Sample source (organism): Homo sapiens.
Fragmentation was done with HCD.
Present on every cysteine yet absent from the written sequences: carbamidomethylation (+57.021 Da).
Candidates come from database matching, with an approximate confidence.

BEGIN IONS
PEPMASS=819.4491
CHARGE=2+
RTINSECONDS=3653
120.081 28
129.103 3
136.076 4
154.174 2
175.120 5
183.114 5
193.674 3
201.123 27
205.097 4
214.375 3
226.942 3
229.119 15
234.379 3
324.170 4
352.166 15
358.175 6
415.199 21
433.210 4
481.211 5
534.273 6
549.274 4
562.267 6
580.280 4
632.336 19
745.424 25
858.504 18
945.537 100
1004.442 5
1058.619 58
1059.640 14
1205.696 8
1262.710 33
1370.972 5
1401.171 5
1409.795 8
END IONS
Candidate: EVFGFISLLNLTER
Conf.: 99%
PTMs: none
Molecular formula: C76H120N18O22
Theoretical neutral mass: 1636.8825 Da
Backbone bonds with an ion: 9 of 13
From protein: BRCA2 and CDKN1A-interacting protein (BCCIP, Q9P287)
Species: Homo sapiens
Neutral mass: 1636.884 Da
Peak identities: y1 175.12, y5 632.34, y6 745.42, y7 858.50, y8 945.54, y9 1058.62, y10 1205.70, y11 1262.71, y12 1409.80, b2 229.12, b4 433.21, b5 580.28, b3-H2O 358.18, b4-H2O 415.20, b5-H2O 562.27, a2 201.12, int FG 205.10, int FGF 352.17, imm F 120.08